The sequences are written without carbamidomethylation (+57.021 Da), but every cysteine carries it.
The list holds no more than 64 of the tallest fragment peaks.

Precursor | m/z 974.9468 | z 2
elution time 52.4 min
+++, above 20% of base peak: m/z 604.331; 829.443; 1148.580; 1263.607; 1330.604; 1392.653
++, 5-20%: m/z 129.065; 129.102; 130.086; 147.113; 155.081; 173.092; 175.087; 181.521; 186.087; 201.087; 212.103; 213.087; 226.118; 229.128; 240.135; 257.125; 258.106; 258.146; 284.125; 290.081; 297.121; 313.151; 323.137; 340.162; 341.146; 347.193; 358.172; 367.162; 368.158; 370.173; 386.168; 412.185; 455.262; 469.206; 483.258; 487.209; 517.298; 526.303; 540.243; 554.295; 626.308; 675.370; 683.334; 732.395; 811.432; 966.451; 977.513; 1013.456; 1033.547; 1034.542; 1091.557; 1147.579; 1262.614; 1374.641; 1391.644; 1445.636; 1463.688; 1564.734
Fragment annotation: 147.113 (y1); 347.193 (y3); 517.298 (y5); 604.331 (y6); 675.370 (y7); 732.395 (y8); 829.443 (y9); 1033.547 (y11); 1147.579 (y13); 1262.614 (y14); 1391.644 (y15); 129.065 (b2); 186.087 (b3); 257.125 (b4); 386.168 (b5); 487.209 (b6); 129.102 (y1-H2O); 130.086 (y1-NH3); 258.146 (y2-H2O); 811.432 (y9-H2O); 368.158 (b5-H2O); 469.206 (b6-H2O); 540.243 (b7-H2O); 229.128 (a4); 358.172 (a5); 155.081 (internal-PG); 173.092 (internal-TA); 201.087 (internal-AE); 226.118 (internal-PGA); 313.151 (internal-PGAS); 370.173 (internal-PGASG); 483.258 (internal-PGASGI)
Peptide candidates:
  GAGAETAEDGGGFPGASGIAEK [secure]
PTMs: none
Formula: C81H125N23O33
Calculated monoisotopic mass: 1947.8810 Da
Matched intensity: 52%
Bond coverage: 16 of 21
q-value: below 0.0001
Protein match: Actin like protein ALP2a (ALP2A, A0A125YYA2)
Protein positions: 325-346
Species: Toxoplasma gondii
Measured neutral mass: 1947.879 Da
Stretches of unproven order: G1-A2, G12-F13, G18-I19, A20-E21

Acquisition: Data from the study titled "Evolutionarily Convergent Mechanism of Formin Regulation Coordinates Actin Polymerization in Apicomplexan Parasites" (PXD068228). This one is from Toxoplasma gondii ME49. Sample conditions: strain: ME49; extract: in-gel tryptic digest. The digestion used trypsin. The instrument in this experiment was Orbitrap Eclipse.